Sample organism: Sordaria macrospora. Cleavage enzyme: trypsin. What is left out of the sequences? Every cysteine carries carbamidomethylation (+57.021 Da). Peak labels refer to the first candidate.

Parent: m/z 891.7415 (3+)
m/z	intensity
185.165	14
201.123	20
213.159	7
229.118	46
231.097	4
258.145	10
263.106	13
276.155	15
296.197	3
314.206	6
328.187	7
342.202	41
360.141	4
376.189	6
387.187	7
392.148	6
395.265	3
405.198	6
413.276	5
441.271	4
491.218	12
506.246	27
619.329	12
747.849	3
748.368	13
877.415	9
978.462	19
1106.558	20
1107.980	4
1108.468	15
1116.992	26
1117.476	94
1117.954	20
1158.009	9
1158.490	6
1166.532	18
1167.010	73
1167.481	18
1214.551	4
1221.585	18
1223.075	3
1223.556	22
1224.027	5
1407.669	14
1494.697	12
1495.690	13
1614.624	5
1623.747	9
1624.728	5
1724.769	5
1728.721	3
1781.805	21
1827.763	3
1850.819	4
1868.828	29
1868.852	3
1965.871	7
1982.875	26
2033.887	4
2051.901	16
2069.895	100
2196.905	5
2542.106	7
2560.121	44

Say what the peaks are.
276.155 is y2, 405.198 is y3, 506.246 is y4, 619.329 is y5, 748.368 is y6, 877.415 is y7, 978.462 is y8, 1106.558 is y9, 1221.585 is y10, 1407.669 is y11, 1494.697 is y12, 747.849 is y12^2+, 1623.747 is y13, 1724.769 is y14, 1781.805 is y15, 1868.828 is y16, 1982.875 is y17, 2069.895 is y18, 2560.121 is y22, 229.118 is b2, 342.202 is b3, 441.271 is b4, 258.145 is y2-18, 387.187 is y3-18, 1850.819 is y16-18, 1965.871 is y17-17, 2051.901 is y18-18, 1107.980 is y19-18^2+, 1108.468 is y19-17^2+, 2542.106 is y22-18, 201.123 is a2, 314.206 is a3, 413.276 is a4, 185.165 is internal IV-28, 213.159 is internal IV, 231.097 is internal TE, 263.106 is internal VM[Dioxidation], 328.187 is internal DIV, 360.141 is internal TEE, 376.189 is internal IVM[Dioxidation], 491.218 is internal DIVM[Dioxidation], 1495.690 is y12 isotope

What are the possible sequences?
IDIVM[Dioxidation]SNSGTESWDKTEEITEEK
Confidence: 0.90

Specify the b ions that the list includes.
b2, b3 and b4.

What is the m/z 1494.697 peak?
The signal at m/z 1494.697 is annotated y12: the last 12 residues (SWDKTEEITEEK), charge 1+.

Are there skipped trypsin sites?
1, on the C-terminal side of K15.